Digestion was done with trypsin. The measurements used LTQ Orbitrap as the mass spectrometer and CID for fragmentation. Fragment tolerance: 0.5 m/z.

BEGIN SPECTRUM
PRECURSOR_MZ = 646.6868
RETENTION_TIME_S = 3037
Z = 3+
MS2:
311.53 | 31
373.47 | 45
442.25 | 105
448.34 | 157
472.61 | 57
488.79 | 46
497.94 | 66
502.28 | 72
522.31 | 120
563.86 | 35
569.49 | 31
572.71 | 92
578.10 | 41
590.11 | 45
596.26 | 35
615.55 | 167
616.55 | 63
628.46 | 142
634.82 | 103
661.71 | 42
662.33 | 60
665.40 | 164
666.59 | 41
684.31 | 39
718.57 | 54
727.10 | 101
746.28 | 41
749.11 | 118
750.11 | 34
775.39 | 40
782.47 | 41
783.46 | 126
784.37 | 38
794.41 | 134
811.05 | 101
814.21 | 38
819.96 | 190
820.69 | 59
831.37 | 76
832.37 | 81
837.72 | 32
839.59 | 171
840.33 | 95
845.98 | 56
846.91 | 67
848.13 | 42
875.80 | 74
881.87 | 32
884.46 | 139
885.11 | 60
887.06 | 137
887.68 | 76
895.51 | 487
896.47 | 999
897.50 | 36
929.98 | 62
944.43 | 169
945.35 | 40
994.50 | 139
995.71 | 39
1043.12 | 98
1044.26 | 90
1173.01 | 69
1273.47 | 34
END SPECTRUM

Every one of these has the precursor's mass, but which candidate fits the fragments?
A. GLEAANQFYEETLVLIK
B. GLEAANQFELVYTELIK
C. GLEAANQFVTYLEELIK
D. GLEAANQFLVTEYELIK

Answer: D
Matching b and y ions: 11 for A, 10 for B, 10 for C and 18 for D.

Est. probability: 90%
Explained peaks:
* 896.47 = b16^2
* 895.51 = y7
* 819.96 = y14^2
* 944.43 = b9
* 665.40 = y5
* 448.34 = y7^2
* 884.46 = y15^2
* 994.50 = y8
* 794.41 = y6
* 783.46 = b14^2
* 522.31 = b10^2
* 749.11 = y12^2
* 442.25 = b5
* 811.05 = y14-18^2
* 840.33 = b15^2
* 572.71 = b11^2
* 831.37 = b8
* 502.28 = y4
* 497.94 = y8^2
* 488.79 = y8-18^2
* 666.59 = y5+i
* 945.35 = b9+i
* 684.31 = b7
* 563.86 = b11-18^2
* 1273.47 = b12